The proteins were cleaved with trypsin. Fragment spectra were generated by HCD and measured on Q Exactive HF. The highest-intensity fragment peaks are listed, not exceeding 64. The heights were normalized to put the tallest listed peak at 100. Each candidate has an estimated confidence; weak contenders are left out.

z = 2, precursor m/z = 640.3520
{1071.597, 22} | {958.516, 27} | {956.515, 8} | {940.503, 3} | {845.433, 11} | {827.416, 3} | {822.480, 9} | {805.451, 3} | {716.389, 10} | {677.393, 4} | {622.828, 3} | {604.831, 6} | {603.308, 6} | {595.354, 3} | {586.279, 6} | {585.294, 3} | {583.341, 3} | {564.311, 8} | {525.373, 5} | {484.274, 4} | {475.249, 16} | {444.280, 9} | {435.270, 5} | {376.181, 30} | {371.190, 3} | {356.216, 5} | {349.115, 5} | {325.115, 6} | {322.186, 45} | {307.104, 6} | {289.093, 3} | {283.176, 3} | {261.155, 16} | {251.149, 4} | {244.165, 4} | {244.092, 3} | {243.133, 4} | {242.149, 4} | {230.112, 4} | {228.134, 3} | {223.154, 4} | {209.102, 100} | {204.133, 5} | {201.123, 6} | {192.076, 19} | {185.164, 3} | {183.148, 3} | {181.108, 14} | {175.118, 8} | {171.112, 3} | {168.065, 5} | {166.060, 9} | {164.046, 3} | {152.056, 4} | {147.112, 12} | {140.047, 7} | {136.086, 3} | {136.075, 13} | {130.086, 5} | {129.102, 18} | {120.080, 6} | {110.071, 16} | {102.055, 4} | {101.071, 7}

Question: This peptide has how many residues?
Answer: The peptide is 12 residues long.

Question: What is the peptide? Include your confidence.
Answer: AHIIEIQVN[Deamidated]GGK, probability 99%

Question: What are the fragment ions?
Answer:
ion	m/z
imm Q	101.071
imm E	102.055
imm H	110.071
y1-18	129.102
y1-17	130.086
y1	147.112
a2	181.108
y2	204.133
b2	209.102
internal HI-28	223.154
internal QV	228.134
internal IQ	242.149
internal IE	243.133
internal HI	251.149
y3	261.155
b3	322.186
internal IIE	356.216
internal EIQ	371.190
y4	376.181
b4	435.270
y5	475.249
internal IEIQ	484.274
b5	564.311
y6-17	586.279
y6	603.308
y11^2+	604.831
b6	677.393
y7	716.389
b7	805.451
y8-18	827.416
y8	845.433
y9-18	940.503
y9	958.516
y10	1071.597

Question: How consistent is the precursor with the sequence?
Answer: The calculated value is m/z 640.3539, and the resulting error is -2.9 ppm.

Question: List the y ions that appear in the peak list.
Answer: y1, y2, y3, y4, y5, y6, y7, y8, y9, y10 and y11.